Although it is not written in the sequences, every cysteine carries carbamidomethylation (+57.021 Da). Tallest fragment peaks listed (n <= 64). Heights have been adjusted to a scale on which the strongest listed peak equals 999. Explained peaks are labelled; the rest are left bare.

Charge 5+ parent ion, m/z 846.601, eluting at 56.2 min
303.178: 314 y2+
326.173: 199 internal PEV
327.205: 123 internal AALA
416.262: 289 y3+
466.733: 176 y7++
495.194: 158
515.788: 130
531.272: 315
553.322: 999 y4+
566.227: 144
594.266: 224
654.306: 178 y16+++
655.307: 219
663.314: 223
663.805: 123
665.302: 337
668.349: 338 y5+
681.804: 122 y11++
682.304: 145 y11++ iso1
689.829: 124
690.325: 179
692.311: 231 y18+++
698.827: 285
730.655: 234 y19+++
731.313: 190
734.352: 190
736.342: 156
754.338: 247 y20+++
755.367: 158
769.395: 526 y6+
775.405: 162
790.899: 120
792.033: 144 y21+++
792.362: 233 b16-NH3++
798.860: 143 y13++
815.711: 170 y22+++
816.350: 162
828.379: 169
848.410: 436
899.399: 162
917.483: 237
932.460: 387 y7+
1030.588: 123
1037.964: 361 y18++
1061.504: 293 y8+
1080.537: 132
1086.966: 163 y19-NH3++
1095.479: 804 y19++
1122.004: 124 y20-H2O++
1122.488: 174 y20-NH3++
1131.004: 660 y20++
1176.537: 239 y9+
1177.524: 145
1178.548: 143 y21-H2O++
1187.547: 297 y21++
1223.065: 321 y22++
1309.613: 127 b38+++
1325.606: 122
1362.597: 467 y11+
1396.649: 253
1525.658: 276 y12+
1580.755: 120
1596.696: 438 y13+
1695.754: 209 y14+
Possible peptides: {"GFASDNYAGAHPEVLAALALAN(deam)GGHQVAYGEDEYTDHLQR": "90%"}
PTMs: deamidation on N22 | Theoretical neutral mass: 4227.9522 Da | Share of listed intensity explained: 65% | Bond coverage: 18 of 39 | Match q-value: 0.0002 | Observed mass: 4227.969 Da | Stretches of unproven order: G1-L18, H25-Q26, G30-E31, Q39-R40

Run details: Derived from Streptomyces peucetius subsp. caesius. The proteins had been digested by trypsin. MS2 spectra: HCD, acquired on Q Exactive HF.